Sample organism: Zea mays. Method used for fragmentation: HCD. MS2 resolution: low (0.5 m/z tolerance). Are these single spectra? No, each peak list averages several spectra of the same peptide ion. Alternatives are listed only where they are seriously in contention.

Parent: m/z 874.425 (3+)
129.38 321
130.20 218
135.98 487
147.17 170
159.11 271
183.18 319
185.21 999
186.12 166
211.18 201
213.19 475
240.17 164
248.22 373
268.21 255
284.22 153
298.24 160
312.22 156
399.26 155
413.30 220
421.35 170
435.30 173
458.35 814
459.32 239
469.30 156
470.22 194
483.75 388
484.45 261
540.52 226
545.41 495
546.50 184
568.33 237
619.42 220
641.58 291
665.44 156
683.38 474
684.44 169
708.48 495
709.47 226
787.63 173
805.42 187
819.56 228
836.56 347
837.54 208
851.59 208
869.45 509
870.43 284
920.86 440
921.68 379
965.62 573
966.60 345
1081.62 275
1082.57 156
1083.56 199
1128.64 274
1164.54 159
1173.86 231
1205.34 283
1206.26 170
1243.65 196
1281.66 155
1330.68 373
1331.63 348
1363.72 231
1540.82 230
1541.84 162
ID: VIPM[+15.9949]SHVDWPLSDYEQYSPITK, 65%; alternatively VIPMSHVDW[+15.9949]PLSDYEQYSPITK, 30%
Localization is not certain.
Ions assigned under the best match:
- 135.98: Imm-Y
- 147.17: y1
- 159.11: Imm-W
- 185.21: a2
- 213.19: b2
- 248.22: y2
- 458.35: y4
- 459.32: y4 isotope
- 545.41: y5
- 546.50: y5 isotope
- 708.48: y6
- 709.47: y6 isotope
- 819.56: y7-NH3
- 836.56: y7
- 837.54: y7 isotope
- 965.62: y8
- 966.60: y8 isotope
- 1081.62: b9
- 1128.64: y9
- 1205.34: y20++
- 1243.65: y10
- 1330.68: y11
- 1331.63: y11 isotope
- 1540.82: y13
- 1541.84: y13 isotope